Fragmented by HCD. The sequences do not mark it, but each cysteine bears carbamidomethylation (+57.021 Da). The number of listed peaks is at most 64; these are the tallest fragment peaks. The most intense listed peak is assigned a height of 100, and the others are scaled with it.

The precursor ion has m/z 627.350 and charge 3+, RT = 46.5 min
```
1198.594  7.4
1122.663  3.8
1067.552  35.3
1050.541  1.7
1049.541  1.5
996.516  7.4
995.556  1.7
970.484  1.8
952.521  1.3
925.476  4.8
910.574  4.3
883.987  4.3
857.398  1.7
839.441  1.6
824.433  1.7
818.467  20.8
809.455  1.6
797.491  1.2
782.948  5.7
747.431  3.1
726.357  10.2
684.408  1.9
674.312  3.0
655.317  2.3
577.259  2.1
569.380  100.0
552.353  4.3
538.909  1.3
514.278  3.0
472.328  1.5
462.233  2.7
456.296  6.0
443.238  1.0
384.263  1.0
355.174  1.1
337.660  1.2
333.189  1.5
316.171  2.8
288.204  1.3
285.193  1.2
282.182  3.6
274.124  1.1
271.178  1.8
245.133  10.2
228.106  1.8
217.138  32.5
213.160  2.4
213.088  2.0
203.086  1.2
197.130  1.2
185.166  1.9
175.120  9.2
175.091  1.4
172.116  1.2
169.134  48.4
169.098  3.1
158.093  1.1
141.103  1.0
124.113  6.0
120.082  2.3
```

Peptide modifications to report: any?
Negative.

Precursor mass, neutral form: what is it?
Mass (neutral) 1879.028 Da, computed as (m/z − 1.00728) × 3.

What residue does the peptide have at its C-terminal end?
R, that is, arginine.

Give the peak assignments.
y1 175.12; y2 288.20; y4 472.33; y5 569.38; y5^2 285.19; y6 684.41; y7 797.49; y8 910.57; y10 1122.66; y13^2 747.43; y14^2 782.95; y15^2 818.47; y16^2 883.99; b2 245.13; b3 316.17; b9 970.48; y1-17 158.09; y2-17 271.18; y3-17 384.26; y5-17 552.35; y15-18^2 809.46; a2 217.14; PA-28 internal 141.10; PA internal 169.10; MA-28 internal 175.09; MA internal 203.09; PD internal 213.09; MAA internal 274.12; PAI internal 282.18; ATNR internal 443.24

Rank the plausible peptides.
* IMAATNRPDIIDPAILR (90%)

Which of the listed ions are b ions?
b2, b3 and b9.

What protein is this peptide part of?
Nuclear valosin-containing protein-like (NVL, O15381), residues 720 to 736.